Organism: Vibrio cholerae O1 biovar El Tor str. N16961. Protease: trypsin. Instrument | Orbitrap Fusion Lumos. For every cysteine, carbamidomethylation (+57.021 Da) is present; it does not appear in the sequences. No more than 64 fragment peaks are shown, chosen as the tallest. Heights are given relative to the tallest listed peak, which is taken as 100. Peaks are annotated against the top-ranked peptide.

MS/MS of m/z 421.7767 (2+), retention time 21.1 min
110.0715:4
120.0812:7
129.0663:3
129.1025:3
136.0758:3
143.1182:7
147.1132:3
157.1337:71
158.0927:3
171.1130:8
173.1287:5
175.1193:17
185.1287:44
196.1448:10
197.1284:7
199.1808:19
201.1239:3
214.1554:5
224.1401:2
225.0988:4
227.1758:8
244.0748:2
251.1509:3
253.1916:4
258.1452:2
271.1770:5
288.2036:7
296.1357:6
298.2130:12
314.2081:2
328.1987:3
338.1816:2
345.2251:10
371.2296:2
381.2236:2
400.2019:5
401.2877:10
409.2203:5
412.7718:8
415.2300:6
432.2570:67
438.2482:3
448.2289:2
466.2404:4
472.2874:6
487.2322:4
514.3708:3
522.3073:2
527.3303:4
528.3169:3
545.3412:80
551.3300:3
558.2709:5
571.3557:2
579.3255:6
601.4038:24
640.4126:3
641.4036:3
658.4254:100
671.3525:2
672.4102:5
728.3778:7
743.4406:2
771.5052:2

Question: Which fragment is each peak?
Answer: 175.1193 -> y1 +R, 288.2036 -> y2 +I, 345.2251 -> y3 +G, 432.2570 -> y4 +S, 545.3412 -> y5 +L, 658.4254 -> y6 +L, 771.5052 -> y7 +L, 185.1287 -> b2 +AL, 298.2130 -> b3 +L, 158.0927 -> y1-NH3, 271.1770 -> y2-NH3, 328.1987 -> y3-NH3, 415.2300 -> y4-NH3, 527.3303 -> y5-H2O, 528.3169 -> y5-NH3, 640.4126 -> y6-H2O, 641.4036 -> y6-NH3, 157.1337 -> a2, 412.7718 -> precursor-H2O++, 143.1182 -> internal-GI-CO, 171.1130 -> internal-GI, 173.1287 -> internal-LS-CO, 199.1808 -> internal-LL-CO, 201.1239 -> internal-LS, 227.1758 -> internal-LL, 258.1452 -> internal-LSG, 314.2081 -> internal-LLS, 371.2296 -> internal-LLSG

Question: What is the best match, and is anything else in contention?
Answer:
- ALLLSGIR, very strong